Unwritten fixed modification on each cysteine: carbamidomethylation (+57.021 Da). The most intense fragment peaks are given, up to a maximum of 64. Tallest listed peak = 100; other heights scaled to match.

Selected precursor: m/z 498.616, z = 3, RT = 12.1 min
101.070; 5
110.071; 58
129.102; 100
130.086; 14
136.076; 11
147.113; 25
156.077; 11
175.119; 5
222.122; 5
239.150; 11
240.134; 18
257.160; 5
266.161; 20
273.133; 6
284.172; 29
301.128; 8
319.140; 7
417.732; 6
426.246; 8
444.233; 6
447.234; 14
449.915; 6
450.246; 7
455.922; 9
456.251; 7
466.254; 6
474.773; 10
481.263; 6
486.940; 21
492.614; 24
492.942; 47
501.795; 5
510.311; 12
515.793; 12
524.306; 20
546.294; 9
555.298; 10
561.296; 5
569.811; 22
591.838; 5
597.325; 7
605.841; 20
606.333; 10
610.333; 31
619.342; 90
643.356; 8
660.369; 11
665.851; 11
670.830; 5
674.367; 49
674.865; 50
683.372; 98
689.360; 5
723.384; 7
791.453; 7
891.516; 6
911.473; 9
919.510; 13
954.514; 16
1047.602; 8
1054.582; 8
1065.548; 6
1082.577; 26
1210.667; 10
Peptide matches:
1. KQVARPGNPVYHK: 99%
Modified residues: none | Chemical formula: C67H108N22O17 | Bond coverage: 9 of 12 | Precursor neutral mass: 1492.826 Da | Order taken from the database: A4-R5, P6-N8
Ion assignments:
101.070; 5 (imm. Q)
110.071; 58 (imm. H)
129.102; 100 (y1-H2O+)
130.086; 14 (y1-NH3+)
136.076; 11 (imm. Y)
147.113; 25 (y1+)
156.077; 11 (n/a)
175.119; 5 (n/a)
222.122; 5 (n/a)
239.150; 11 (b2-H2O+)
240.134; 18 (b2-NH3+)
257.160; 5 (b2+)
266.161; 20 (y2-H2O+)
273.133; 6 (int YH-CO)
284.172; 29 (y2+)
301.128; 8 (int YH)
319.140; 7 (n/a)
417.732; 6 (b8-NH3++)
426.246; 8 (b8++)
444.233; 6 (n/a)
447.234; 14 (y3+)
449.915; 6 (n/a)
450.246; 7 (n/a)
455.922; 9 (n/a)
456.251; 7 (n/a)
466.254; 6 (b9-NH3++)
474.773; 10 (b9++)
481.263; 6 (n/a)
486.940; 21 (n/a)
492.614; 24 (prec-H2O+++)
492.942; 47 (prec-NH3+++)
501.795; 5 (n/a)
510.311; 12 (n/a)
515.793; 12 (b10-NH3++)
524.306; 20 (b10++)
546.294; 9 (n/a)
555.298; 10 (n/a)
561.296; 5 (y10-NH3++)
569.811; 22 (y10++)
591.838; 5 (n/a)
597.325; 7 (b11-NH3++)
605.841; 20 (b11++)
606.333; 10 (n/a)
610.333; 31 (n/a)
619.342; 90 (y11++)
643.356; 8 (y5+)
660.369; 11 (n/a)
665.851; 11 (b12-NH3++)
670.830; 5 (n/a)
674.367; 49 (b12++)
674.865; 50 (y12-NH3++)
683.372; 98 (y12++)
689.360; 5 (n/a)
723.384; 7 (n/a)
791.453; 7 (n/a)
891.516; 6 (n/a)
911.473; 9 (y8+)
919.510; 13 (n/a)
954.514; 16 (n/a)
1047.602; 8 (b10+)
1054.582; 8 (n/a)
1065.548; 6 (n/a)
1082.577; 26 (n/a)
1210.667; 10 (b11+)

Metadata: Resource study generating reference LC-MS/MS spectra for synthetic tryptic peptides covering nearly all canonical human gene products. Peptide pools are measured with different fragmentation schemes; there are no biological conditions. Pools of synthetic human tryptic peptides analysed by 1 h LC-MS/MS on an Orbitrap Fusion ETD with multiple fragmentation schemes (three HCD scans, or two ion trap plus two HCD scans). Conditions of this sample: run type: standard. The fragments were produced by HCD. Origin: chemical peptide synthesis.